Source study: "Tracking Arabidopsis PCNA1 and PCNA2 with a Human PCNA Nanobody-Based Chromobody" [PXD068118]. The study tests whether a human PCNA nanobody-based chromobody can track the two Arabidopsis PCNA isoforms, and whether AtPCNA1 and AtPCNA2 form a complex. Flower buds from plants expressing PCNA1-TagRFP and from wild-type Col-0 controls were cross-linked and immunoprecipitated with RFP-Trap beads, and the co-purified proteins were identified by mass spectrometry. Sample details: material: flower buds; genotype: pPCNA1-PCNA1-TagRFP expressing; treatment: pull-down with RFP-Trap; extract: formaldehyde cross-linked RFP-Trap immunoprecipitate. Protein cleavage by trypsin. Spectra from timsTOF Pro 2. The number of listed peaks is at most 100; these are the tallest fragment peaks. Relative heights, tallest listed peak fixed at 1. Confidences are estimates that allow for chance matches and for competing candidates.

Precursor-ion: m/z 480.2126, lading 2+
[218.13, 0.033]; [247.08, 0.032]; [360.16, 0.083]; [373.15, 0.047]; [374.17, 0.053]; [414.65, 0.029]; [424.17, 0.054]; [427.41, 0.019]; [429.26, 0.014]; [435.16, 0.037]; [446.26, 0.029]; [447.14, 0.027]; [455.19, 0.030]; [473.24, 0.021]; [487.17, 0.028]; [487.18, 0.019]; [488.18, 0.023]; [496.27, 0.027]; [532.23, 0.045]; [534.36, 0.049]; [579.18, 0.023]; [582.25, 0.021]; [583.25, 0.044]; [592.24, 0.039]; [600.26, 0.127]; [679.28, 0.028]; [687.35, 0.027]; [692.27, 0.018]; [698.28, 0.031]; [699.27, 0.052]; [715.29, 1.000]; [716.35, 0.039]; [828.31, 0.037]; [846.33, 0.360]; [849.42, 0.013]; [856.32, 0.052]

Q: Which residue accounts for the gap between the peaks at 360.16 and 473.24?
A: With a residue mass of 113.08, leucine or isoleucine (L/I) matches the gap of 113.08.

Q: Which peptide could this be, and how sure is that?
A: LMDIDSEH
Reliability: confident
Runners-up: none

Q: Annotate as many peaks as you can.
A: 247.08 internal MD, 360.16 b3, 473.24 b4, 487.18 y4, 582.25 y5-H2O, 600.26 y5, 715.29 y6, 828.31 y7-H2O, 846.33 y7

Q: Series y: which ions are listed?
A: y4, y5, y6 and y7.

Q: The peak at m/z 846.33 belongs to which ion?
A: m/z 846.33 = y7; the last 7 residues (MDIDSEH), charge 1+.